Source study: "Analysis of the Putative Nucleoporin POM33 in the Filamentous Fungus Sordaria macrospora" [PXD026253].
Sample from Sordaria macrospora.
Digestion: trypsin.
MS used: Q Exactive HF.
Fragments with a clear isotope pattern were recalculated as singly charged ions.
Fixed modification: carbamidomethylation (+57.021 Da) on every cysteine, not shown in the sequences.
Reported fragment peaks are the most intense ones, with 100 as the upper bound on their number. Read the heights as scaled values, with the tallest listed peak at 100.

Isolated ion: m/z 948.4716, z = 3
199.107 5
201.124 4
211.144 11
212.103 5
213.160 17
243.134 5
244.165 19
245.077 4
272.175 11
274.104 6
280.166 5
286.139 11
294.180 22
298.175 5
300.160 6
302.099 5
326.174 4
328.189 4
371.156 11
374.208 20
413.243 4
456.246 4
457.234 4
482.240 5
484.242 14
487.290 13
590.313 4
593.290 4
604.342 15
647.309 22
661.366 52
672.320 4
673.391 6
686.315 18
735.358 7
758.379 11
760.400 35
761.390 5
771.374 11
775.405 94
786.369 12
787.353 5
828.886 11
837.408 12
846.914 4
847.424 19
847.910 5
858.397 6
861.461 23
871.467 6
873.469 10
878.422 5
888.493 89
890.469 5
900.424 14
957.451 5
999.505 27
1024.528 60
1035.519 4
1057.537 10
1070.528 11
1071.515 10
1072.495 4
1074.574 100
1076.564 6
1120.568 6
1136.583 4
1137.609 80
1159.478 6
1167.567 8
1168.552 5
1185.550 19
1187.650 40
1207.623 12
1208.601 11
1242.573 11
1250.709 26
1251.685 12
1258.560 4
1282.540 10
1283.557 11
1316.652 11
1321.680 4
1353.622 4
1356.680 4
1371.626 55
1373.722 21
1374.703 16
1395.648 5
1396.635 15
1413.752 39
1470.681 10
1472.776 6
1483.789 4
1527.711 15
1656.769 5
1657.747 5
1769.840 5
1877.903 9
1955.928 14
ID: LVDEEGKEVADGEVGELWINGPNVFK
Confidence: very strong
Formula: C127H195N31O43 | Calculated monoisotopic mass: 2842.4025 Da | Error: -3.4 ppm | Bond coverage: 19 of 25 | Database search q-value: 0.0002 | Species: Sordaria macrospora | Precursor neutral mass: 2842.393 Da | Order not shown by the fragments: L1-V2, E5-K7, P22-V24, F25-K26
Fragment ions: 212.103 [int(PN)]; 213.160 [b2]; 243.134 [int(EL)]; 245.077 [int(DE)]; 286.139 [int(VAD)]; 294.180 [y2]; 302.099 [int(DGE)]; 328.189 [b3]; 457.234 [b4]; 593.290 [b11²⁺]; 604.342 [y5]; 661.366 [y6]; 686.315 [b13²⁺]; 758.379 [y7-NH3]; 771.374 [b7]; 775.405 [y7]; 828.886 [b16²⁺]; 871.467 [y8-NH3]; 878.422 [y16-H2O²⁺]; 888.493 [y8]; 900.424 [b8]; 999.505 [b9]; 1057.537 [y9-NH3]; 1070.528 [b10]; 1074.574 [y9]; 1120.568 [y21-H2O²⁺]; 1167.567 [b11-H2O]; 1168.552 [b11-NH3]; 1185.550 [b11]; 1187.650 [y10]; 1242.573 [b12]; 1353.622 [b13-H2O]; 1356.680 [y12-NH3]; 1371.626 [b13]; 1373.722 [y12]; 1470.681 [b14]; 1472.776 [y13]; 1527.711 [b15]; 1656.769 [b16]; 1769.840 [b17]; 1955.928 [b18]